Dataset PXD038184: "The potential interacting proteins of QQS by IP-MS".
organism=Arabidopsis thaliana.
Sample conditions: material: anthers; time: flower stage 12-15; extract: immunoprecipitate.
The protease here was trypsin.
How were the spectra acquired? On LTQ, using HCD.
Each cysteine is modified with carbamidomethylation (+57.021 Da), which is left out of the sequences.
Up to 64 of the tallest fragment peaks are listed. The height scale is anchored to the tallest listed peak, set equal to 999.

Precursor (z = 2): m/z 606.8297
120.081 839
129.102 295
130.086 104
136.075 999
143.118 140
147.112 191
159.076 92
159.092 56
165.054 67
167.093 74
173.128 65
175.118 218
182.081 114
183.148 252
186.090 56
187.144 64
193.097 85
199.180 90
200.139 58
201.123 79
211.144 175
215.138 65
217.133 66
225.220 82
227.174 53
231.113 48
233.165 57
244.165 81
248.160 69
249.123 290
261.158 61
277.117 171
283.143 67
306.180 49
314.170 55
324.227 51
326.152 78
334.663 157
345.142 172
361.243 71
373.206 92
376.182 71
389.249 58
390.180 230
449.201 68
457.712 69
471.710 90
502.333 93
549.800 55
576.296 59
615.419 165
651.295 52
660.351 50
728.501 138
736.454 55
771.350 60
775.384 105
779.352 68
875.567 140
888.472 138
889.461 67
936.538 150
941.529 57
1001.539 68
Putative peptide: FEAEIYVLTK
Confidence: confident, 99%
Mods: none | Monoisotopic mass: 1211.6438 Da | Mass error: +0.9 ppm | Cleavages seen: 5 of 9 | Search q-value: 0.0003
Annotated peaks: 120.081 -> Imm-F, 129.102 -> y1-H2O, 130.086 -> y1-NH3, 136.075 -> Imm-Y, 147.112 -> y1, 248.160 -> y2, 249.123 -> a2, 277.117 -> b2, 314.170 -> int AEI, 361.243 -> y3, 736.454 -> y6, 936.538 -> y8